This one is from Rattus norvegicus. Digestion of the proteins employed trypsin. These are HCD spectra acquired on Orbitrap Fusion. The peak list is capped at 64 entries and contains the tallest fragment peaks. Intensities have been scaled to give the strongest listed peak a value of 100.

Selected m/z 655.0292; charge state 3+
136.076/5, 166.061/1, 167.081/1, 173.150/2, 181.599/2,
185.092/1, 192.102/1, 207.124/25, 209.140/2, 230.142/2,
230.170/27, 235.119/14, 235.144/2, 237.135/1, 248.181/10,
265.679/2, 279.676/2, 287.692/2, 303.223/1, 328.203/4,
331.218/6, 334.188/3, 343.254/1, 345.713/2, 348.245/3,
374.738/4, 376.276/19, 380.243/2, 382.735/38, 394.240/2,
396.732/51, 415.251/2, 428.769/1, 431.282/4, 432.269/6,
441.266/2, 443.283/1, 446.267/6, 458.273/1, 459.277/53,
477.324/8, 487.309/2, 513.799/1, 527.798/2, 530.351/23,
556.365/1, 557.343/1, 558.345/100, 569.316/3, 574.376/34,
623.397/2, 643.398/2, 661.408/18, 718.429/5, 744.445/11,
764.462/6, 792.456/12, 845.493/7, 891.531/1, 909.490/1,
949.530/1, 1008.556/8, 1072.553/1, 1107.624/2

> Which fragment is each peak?
558.345	b3
459.277	b2
396.732	b5++
574.376	y3
230.170	tag ion
207.124	internal PH-CO
530.351	a3
376.276	y1
661.408	y4
235.119	internal PH
792.456	b5
744.445	y5-CH4SO
477.324	y2
1008.556	y7-CH4SO
845.493	y6-CH4SO
446.267	b6++
331.218	b1
764.462	a5
136.076	immonium Y
431.282	a2
569.316	b8-H2O++
334.188	internal VPH
441.266	b2-H2O
643.398	y4-H2O
287.692	y3++
527.798	b7++
1107.624	y8-CH4SO
209.140	internal HV-CO
556.365	y3-H2O
909.490	y6
167.081	internal SP-H2O
1072.553	y7
303.223	a1
185.092	internal SP
891.531	b6
237.135	internal HV

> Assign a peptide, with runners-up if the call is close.
[TMT6plex]-TQVPHVYTM[Oxidation]SPTK[TMT6plex]
Match confidence: confident
Runners-up: none

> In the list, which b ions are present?
b1, b2, b3, b5, b6 and b7.

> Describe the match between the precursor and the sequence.
The m/z calculates to 655.0290, so the error is +0.4 ppm.

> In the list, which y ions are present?
y1, y2, y3, y4, y6 and y7.

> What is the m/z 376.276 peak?
Identity of m/z 376.276: y1 - the last residue (K), charge 1+.